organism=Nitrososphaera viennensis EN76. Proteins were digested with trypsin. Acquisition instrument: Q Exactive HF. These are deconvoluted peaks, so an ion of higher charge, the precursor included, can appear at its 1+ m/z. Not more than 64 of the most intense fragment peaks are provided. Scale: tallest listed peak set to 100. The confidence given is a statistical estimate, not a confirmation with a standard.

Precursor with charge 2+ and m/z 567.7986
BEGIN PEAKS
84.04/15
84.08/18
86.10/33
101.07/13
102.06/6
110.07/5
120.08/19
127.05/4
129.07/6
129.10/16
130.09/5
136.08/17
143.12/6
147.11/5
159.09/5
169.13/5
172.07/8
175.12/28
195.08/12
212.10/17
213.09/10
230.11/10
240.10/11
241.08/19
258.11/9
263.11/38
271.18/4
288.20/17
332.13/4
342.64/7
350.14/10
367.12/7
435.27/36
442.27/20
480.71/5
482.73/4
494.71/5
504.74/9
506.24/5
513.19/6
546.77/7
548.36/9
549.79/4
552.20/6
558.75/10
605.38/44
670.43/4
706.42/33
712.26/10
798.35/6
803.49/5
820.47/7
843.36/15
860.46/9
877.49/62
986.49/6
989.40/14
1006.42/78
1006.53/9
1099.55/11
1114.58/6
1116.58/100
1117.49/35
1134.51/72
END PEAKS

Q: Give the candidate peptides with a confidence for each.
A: QEGNTGLFLR
Probability: 0.99

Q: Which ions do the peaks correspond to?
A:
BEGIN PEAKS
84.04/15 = Imm-E-H2O
84.08/18 = n/a
86.10/33 = Imm-L/I
101.07/13 = a1
102.06/6 = Imm-E
110.07/5 = n/a
120.08/19 = Imm-F
127.05/4 = n/a
129.07/6 = n/a
129.10/16 = n/a
130.09/5 = n/a
136.08/17 = n/a
143.12/6 = n/a
147.11/5 = n/a
159.09/5 = n/a
169.13/5 = n/a
172.07/8 = n/a
175.12/28 = y1
195.08/12 = n/a
212.10/17 = n/a
213.09/10 = n/a
230.11/10 = a2
240.10/11 = b2-H2O
241.08/19 = b2-NH3
258.11/9 = b2
263.11/38 = n/a
271.18/4 = y2-NH3
288.20/17 = y2
332.13/4 = n/a
342.64/7 = n/a
350.14/10 = n/a
367.12/7 = n/a
435.27/36 = y3
442.27/20 = n/a
480.71/5 = n/a
482.73/4 = n/a
494.71/5 = n/a
504.74/9 = n/a
506.24/5 = n/a
513.19/6 = b5-NH3
546.77/7 = n/a
548.36/9 = y4
549.79/4 = n/a
552.20/6 = n/a
558.75/10 = n/a
605.38/44 = y5
670.43/4 = n/a
706.42/33 = y6
712.26/10 = n/a
798.35/6 = n/a
803.49/5 = n/a
820.47/7 = y7
843.36/15 = n/a
860.46/9 = y8-NH3
877.49/62 = y8
986.49/6 = n/a
989.40/14 = n/a
1006.42/78 = n/a
1006.53/9 = y9
1099.55/11 = n/a
1114.58/6 = n/a
1116.58/100 = n/a
1117.49/35 = n/a
1134.51/72 = n/a
END PEAKS

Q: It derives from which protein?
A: Fe-S cluster assembly protein sufA (sufA, A0A060HQK9), residues 26 to 35.

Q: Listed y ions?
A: y1, y2, y3, y4, y5, y6, y7, y8 and y9.

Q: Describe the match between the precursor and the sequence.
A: By calculation the m/z is 567.7987, which means an error of -0.2 ppm.